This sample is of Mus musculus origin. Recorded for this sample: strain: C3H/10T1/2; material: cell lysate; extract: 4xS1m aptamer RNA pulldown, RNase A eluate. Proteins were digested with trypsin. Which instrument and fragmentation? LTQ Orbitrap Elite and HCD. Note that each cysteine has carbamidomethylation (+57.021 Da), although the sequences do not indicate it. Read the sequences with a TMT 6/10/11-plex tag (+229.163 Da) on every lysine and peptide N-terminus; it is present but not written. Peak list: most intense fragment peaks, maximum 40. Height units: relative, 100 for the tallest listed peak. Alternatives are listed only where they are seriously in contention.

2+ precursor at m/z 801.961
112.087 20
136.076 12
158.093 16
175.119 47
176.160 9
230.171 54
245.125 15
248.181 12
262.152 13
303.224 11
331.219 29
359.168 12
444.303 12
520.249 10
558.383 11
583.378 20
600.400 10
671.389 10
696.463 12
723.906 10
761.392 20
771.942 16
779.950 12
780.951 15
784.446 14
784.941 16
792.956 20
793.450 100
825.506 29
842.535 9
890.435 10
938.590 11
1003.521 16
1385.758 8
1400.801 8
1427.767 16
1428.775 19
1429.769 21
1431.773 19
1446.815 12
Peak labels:
175.119	y1 +R
262.152	y2 +S
520.249	y5 +GSN
761.392	y7 +LQ
890.435	y8 +E
1003.521	y9 +L
331.219	b1 +T
444.303	b2 +I
600.400	b3 +R
842.535	b5 +LE
671.389	b10++
158.093	y1-NH3
245.125	y2-NH3
359.168	y3-NH3
583.378	b3-NH3
696.463	b4-NH3
825.506	b5-NH3
938.590	b6-NH3
303.224	a1
792.956	p-H2O++
793.450	p-NH3++
112.087	imm(R-NH3)
230.171	whole tag
Call: TIRLELQGSNSR
Confidence: near certain
Not ruled out: none
Calculated monoisotopic mass: 1601.9052 Da; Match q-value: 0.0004; Source protein: Nucleolin (Ncl, P09405); Protein positions: 553-564; Organism: Mus musculus; Measured neutral mass: 1601.907 Da; Stretches of unproven order: L6-Q7, G8-N10